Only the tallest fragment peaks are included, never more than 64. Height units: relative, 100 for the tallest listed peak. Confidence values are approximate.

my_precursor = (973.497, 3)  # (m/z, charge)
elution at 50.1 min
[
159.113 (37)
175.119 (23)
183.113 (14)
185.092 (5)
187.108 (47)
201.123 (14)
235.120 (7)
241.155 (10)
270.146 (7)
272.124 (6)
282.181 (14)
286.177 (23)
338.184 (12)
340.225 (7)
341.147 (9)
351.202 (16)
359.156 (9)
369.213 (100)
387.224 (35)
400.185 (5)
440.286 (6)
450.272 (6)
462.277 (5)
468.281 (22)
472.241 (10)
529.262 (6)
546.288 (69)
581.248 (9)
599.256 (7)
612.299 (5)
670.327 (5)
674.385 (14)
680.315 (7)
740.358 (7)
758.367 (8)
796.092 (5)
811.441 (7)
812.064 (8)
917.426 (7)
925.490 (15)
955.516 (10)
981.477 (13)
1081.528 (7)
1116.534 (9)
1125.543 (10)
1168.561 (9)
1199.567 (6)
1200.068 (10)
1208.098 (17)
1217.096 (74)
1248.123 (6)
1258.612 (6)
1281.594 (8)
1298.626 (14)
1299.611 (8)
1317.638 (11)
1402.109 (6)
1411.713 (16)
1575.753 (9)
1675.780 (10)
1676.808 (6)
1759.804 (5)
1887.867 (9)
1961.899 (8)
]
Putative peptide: SVVTVPSSSLGTQTYIC(+57.02)NVNHKPSNTK (0.99)
Mods: carbamidomethylation on C17 | Molecular formula: C124H204N36O43S | Theoretical neutral mass: 2917.4604 Da | Share of listed intensity explained: 66% | Order not fixed by the main ion series: S1-V2, S9-L10, G11-Y15, C17-V19, P23-K27
Labelled peaks: 159.113 a2 | 183.113 int VT-H2O | 185.092 int PS | 187.108 b2 | 201.123 int VT | 272.124 int PSS | 286.177 b3 | 359.156 int PSSS | 369.213 b4-H2O | 387.224 b4 | 400.185 int PSNT | 468.281 b5-H2O | 472.241 int PSSSL | 529.262 y5-NH3 | 546.288 y5 | 674.385 y6 | 811.441 y7 | 925.490 y8 | 981.477 y17^2+ | 1081.528 y19^2+ | 1116.534 y20-NH3^2+ | 1168.561 y21^2+ | 1208.098 y22-H2O^2+ | 1217.096 y22^2+ | 1281.594 y11-NH3 | 1298.626 y11 | 1411.713 y12

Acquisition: Sample organism: Homo sapiens. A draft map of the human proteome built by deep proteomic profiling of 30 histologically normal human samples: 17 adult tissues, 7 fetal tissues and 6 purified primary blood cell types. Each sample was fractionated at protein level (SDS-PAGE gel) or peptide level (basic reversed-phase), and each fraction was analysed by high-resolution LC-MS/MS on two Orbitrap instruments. Sample conditions: clinical group: histologically normal; time: adult; material: heart; extract: SDS-PAGE gel protein fractionation; method: gel fractionation, LTQ Orbitrap Elite; fraction: 13. The method of fragmentation was HCD.